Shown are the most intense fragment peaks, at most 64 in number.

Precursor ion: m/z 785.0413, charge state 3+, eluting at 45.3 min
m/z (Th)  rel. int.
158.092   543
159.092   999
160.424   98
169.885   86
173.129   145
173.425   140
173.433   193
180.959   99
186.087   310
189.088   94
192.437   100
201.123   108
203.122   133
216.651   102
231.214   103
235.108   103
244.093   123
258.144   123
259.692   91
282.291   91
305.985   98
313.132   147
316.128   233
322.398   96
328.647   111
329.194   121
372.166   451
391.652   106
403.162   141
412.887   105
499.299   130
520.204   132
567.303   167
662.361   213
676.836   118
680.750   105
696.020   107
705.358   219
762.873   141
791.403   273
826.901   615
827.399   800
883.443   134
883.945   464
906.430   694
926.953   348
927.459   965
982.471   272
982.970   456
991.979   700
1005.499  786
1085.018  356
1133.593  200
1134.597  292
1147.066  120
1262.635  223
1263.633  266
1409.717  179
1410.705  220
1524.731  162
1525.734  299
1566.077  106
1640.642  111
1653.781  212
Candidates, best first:
1) NAWESIGADFEKVDEYGLGPR (confidence 99%)
Mods: none; Chemical formula: C105H153N27O35; Monoisotopic mass: 2352.1022 Da; Explained intensity: 60%; Bond coverage: 15 of 20; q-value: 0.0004; Measured neutral mass: 2352.102 Da
Assigned peaks: imm W at 159.092, y15++ isotope at 827.399, y9 at 1005.499, y8 at 906.430, y15++ at 826.901, a2 at 158.092, y18-NH3++ at 982.970, b3 at 372.166, y17++ at 926.953, b2 at 186.087, y7 at 791.403, y18-H2O++ at 982.471, y11 isotope at 1263.633, int(WE) at 316.128, y11 at 1262.635, y12++ at 705.358, y6 at 662.361, y10 at 1133.593, y12 at 1409.717, y10++ at 567.303, y13 at 1524.731, int(SI-CO) at 173.129, y13++ at 762.873, int(WES) at 403.162, y16++ at 883.443, y5 at 499.299, int(GAD) at 244.093, int(EK) at 258.144, y3 at 329.194, int(SI) at 201.123

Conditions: Proteins were subjected to digestion with trypsin. Instrument and fragmentation method: Orbitrap Fusion, HCD.